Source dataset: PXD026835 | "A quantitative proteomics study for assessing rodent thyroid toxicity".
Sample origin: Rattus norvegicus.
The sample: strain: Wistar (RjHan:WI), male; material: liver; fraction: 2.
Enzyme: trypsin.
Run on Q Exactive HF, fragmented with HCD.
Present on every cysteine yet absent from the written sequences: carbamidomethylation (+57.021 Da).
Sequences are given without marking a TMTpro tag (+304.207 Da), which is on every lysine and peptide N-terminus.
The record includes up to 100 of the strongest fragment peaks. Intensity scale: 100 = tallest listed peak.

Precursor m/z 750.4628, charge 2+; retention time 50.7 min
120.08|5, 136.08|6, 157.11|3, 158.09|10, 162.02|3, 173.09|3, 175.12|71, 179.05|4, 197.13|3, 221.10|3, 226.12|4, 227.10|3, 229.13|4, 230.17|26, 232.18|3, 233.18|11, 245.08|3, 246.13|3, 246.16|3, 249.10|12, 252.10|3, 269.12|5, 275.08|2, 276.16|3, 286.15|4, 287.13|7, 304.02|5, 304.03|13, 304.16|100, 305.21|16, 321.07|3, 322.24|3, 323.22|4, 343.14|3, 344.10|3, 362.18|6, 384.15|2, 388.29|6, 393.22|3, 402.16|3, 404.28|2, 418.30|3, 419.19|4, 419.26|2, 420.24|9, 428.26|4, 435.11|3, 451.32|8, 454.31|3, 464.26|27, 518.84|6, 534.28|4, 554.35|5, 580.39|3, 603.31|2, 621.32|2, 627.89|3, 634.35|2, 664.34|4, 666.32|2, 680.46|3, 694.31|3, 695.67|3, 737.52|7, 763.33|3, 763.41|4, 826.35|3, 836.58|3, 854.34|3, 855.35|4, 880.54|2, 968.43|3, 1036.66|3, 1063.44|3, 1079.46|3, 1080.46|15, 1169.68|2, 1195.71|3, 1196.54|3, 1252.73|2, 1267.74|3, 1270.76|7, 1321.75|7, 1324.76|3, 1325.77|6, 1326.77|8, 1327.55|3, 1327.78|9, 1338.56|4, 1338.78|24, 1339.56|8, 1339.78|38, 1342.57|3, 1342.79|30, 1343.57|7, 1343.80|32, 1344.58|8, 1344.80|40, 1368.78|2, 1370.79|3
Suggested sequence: KVAEAFAR - 99%
Molecular formula: C56[13C]14H116N14[15N]4O17 | Calculated monoisotopic mass: 1498.9117 Da | Error: -0.4 ppm | Share of listed intensity explained: 22% | Cleavages seen: 6 of 7 | Observed mass: 1498.911 Da | Residues whose order the peaks leave open: A3-E4
Peaks accounted for: y1 175.12, y2 246.16, y3 393.22, y4 464.26, y6 664.34, y7 763.41, b1 737.52, b2 836.58, b4 1036.66, b4++ 518.84, b5++ 554.35, b6++ 627.89, y1-H2O 157.11, y1-NH3 158.09, y2-NH3 229.13, immonium F 120.08, tag ion 305.21
Further peaks fit a co-eluting peptide: DNCCILDER, charge 2, m/z 749.85; its peaks: y2 304.16, y3 419.19, b2 534.28, b3 694.31, b4 854.34, y8 1079.46